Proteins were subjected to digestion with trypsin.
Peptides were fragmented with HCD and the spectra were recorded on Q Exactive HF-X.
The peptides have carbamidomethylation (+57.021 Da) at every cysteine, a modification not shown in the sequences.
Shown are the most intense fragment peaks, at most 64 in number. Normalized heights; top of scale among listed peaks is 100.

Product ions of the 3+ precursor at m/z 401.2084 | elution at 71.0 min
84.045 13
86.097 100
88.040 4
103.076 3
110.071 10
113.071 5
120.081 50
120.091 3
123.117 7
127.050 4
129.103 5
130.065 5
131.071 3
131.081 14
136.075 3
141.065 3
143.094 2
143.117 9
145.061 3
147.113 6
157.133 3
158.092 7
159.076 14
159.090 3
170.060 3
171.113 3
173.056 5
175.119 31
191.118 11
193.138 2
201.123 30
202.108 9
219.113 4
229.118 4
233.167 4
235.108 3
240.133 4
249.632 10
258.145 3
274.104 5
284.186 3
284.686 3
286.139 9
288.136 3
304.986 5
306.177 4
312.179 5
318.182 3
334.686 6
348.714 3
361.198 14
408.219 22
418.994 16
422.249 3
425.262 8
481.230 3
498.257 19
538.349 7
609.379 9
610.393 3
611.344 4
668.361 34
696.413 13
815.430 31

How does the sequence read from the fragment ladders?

For precursor m/z 401.2084 and charge 3+: neutral mass 1200.603 Da.

The y ladder begins at 19.018 (water plus a proton) and is read from the C-terminus:
y1 175.119: +156.101 = R
y2 361.198: +186.079 = W
y3 498.257: +137.059 = H
y4 611.344: +113.087 = L/I
y5 668.361: +57.017 = G
y6 815.430: +147.069 = F
From the last y ion to the intact peptide (MH+): 386.18 = a gap, not read here

Reading the b ions from the N-terminus, with a proton (1.007) as the start:
b2 159.076: +158.069 = tentatively A + S, or G + T, order unknown
b3 274.104: +115.028 = D

Given the precursor mass, the b ion at 274.104 and the y ion at 815.430 break bonds that are 113.08 apart: L/I

These steps get as far as {158.069}DLFGLHWR, leaving the gaps open. Mass does not tell L from I, so L stands for either.

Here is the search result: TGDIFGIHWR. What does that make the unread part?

158.069 Da is TG, whose residues add up to 158.069.
Total: 1200.604 Da calculated, 1200.603 Da from the precursor.

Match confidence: high, 99%
Fragment ions: {"86.097": "L/I immonium", "120.081": "F immonium", "668.361": "y_5", "815.430": "y_6", "175.119": "y_1", "201.123": "int DI-CO", "408.219": "y_6²⁺", "498.257": "y_3", "159.076": "b_2", "131.081": "a_2", "361.198": "y_2", "110.071": "H immonium", "249.632": "y_3²⁺", "286.139": "int GDI", "143.117": "int GI-CO", "158.092": "y_1-NH3", "334.686": "y_5²⁺", "274.104": "b_3", "173.056": "int GD", "229.118": "int DI", "611.344": "y_4", "88.040": "D immonium", "306.177": "y_4²⁺", "171.113": "int GI", "145.061": "int GD-CO", "141.065": "b_2-H2O", "318.182": "int IFG", "159.090": "W immonium", "481.230": "y_3-NH3"}